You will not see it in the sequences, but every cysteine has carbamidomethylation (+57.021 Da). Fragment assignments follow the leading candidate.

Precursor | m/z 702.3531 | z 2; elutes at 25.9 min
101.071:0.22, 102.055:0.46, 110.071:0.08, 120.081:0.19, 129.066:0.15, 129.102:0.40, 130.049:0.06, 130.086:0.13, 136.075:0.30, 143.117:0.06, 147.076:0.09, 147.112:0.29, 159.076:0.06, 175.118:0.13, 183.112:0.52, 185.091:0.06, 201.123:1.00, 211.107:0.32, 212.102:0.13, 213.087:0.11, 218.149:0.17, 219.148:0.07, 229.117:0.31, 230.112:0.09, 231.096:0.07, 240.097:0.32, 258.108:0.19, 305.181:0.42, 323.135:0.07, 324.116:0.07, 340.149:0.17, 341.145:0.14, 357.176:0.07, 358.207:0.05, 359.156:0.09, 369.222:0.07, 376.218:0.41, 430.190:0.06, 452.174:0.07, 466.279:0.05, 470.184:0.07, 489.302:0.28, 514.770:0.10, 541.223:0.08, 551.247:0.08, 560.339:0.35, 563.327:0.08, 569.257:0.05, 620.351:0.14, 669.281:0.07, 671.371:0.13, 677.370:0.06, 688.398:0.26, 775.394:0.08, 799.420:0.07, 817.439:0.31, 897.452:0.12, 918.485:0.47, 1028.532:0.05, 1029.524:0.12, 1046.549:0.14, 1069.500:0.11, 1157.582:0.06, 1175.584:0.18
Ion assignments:
  147.112 y1+ +K
  218.149 y2+ +A
  305.181 y3+ +S
  376.218 y4+ +A
  489.302 y5+ +L
  560.339 y6+ +A
  688.398 y7+ +Q
  817.439 y8+ +E
  918.485 y9+ +T
  1046.549 y10+ +Q
  1175.584 y11+ +E
  229.117 b2+ +EV
  129.102 y1-H2O+
  130.086 y1-NH3+
  358.207 y4-H2O+
  671.371 y7-NH3+
  799.420 y8-H2O+
  1028.532 y10-H2O+
  1029.524 y10-NH3+
  514.770 y10-H2O++
  1157.582 y11-H2O+
  211.107 b2-H2O+
  340.149 b3-H2O+
  569.257 b5-H2O+
  102.055 a1+
  201.123 a2+
  159.076 int AS
  212.102 int QT-H2O
  213.087 int TE-H2O
  230.112 int QT
  231.096 int TE
  240.097 int EQ-H2O
  258.108 int EQ
  341.145 int EQT-H2O
  357.176 int VEQ
  359.156 int EQT
  430.190 int TEQA
  101.071 imm. Q
Proposed peptide: EVEQTEQALASAK
Reliability: almost certain
Modified residues: none; Formula: C58H98N16O24; Calculated monoisotopic mass: 1402.6940 Da; Precursor error: -1.7 ppm; Bond coverage: 11 of 12; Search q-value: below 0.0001; Organism: Phaeodactylum tricornutum

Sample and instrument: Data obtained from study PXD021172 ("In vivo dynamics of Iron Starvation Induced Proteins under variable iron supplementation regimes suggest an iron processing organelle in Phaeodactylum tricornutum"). Species: Phaeodactylum tricornutum. Sample conditions: material: cells. Digest: trypsin. The experiment used Q Exactive Plus as its mass spectrometer.